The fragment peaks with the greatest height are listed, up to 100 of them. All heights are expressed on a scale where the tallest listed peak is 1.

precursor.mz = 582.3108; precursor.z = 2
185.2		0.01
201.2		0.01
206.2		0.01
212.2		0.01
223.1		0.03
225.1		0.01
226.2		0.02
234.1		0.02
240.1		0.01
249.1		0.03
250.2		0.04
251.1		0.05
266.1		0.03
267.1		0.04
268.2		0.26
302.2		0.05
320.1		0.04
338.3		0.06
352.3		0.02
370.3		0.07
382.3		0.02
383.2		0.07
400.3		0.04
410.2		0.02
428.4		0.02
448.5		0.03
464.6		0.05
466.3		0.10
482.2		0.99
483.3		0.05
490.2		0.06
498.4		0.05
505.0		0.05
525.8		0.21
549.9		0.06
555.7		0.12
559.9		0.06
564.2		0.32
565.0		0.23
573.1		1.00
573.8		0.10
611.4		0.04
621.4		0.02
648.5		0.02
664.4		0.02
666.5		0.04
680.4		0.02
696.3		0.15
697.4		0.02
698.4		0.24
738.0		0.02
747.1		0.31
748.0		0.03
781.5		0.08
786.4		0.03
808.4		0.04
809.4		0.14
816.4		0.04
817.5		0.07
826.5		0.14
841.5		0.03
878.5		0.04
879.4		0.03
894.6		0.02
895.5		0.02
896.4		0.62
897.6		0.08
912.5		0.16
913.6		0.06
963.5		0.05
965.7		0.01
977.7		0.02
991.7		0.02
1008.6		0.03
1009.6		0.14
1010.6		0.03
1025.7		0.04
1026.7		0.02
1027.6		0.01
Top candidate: LSHQSIDDLK[Label:13C(6)15N(2)] (0.99)
Modifications: a heavy SILAC label on K10 | Elemental formula: C43[13C]6H82N12[15N]2O18 | Theoretical neutral mass: 1162.6074 Da | Mass error: -0.3 ppm | Matched intensity: 61% | Bond coverage: 9 of 9 | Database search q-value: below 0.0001 | From protein: Cysteine--tRNA ligase (cysS, A6QEI2) | Protein positions: 154-163 | Species: Staphylococcus aureus
Peaks accounted for:
y2: 268.2
y3: 383.2
y4: 498.4
y5: 611.4
y6: 698.4
y7: 826.5
y8: 963.5
y8^2: 482.2
y9^2: 525.8
b2: 201.2
b3: 338.3
b4: 466.3
b6: 666.5
b7: 781.5
b8: 896.4
b9: 1009.6
y2-H2O: 250.2
y6-H2O: 680.4
y7-H2O: 808.4
y7-NH3: 809.4
b8-H2O: 878.5
precursor-H2O^2: 573.1
b8 isotope: 897.6
b9 isotope: 1010.6

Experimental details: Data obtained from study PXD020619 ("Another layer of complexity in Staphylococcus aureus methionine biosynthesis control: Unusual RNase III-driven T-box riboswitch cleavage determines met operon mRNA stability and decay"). The material is from Staphylococcus aureus subsp. aureus str. Newman. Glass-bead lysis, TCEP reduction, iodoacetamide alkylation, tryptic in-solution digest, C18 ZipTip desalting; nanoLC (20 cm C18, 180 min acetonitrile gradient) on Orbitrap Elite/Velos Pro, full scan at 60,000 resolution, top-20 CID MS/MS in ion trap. The digest was prepared with trypsin. MS2 resolution: low (0.5 m/z tolerance).